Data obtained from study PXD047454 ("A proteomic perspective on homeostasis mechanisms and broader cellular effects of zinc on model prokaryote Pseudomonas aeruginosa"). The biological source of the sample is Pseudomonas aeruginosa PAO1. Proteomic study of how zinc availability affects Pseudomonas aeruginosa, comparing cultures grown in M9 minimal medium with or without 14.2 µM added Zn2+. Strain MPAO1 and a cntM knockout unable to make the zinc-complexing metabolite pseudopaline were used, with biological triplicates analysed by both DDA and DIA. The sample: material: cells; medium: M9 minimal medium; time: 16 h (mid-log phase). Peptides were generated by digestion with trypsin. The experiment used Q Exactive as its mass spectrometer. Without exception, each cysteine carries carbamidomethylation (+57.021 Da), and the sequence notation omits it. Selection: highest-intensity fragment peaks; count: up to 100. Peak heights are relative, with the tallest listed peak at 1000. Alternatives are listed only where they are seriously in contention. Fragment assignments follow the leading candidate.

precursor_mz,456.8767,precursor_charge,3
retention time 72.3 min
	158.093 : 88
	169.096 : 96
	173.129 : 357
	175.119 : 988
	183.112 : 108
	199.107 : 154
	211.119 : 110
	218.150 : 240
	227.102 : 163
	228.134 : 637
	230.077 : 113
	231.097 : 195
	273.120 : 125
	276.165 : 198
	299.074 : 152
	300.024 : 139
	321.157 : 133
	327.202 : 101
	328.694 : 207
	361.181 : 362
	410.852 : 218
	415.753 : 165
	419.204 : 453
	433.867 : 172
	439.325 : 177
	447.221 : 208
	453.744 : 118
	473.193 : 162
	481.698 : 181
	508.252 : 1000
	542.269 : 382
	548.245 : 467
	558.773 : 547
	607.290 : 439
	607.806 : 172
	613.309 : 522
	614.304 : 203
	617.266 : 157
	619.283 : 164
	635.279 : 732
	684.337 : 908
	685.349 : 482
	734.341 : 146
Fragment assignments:
ion	m/z
y1	175.12
y3	361.18
y4	508.25
y6	734.34
b3	419.20
b4	548.25
b5	635.28
y1-NH3	158.09
y2-NH3	273.12
y5-H2O	619.28
b5-H2O	617.27
Proposed sequence: RFDESPEFADR (0.99)
Modified residues: none | Elemental formula: C59H85N17O21 | Calculated mass: 1367.6106 Da | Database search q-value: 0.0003 | From protein: Arginine--tRNA ligase (argS, Q9HUC8) | Position in protein: 202-212 | Organism: Pseudomonas aeruginosa | Neutral mass: 1367.608 Da | Order not shown by the fragments: R1-D3, P6-E7, A9-D10